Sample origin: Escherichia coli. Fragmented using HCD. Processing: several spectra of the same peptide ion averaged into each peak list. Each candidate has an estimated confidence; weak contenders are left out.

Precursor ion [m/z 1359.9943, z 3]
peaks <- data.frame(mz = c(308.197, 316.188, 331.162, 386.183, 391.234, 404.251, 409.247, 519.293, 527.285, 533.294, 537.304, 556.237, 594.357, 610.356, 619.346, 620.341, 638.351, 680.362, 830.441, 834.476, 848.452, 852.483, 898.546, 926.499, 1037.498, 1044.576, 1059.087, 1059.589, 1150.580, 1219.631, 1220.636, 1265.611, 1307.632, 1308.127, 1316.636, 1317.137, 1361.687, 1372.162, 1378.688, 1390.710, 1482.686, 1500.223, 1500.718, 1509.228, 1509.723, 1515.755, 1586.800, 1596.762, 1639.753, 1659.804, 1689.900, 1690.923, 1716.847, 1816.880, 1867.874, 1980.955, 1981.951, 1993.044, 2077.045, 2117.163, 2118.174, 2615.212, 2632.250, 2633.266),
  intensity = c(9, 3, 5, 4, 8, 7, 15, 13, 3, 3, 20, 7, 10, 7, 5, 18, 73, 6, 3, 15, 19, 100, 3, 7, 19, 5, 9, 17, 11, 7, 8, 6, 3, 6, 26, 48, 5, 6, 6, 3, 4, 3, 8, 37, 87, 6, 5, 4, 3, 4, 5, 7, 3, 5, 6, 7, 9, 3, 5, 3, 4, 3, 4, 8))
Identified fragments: 848.452 -> y(8) | 386.183 -> b(3) | 1639.753 -> b(16) | 1867.874 -> b(18) | 1980.955 -> b(19) | 1981.951 -> b(19) iso1
Possible identities:
1. AWQPGGAGTDFLTEAHLDLPM(ox)EFESIGKAGSRLGTALAM(ox) [possible]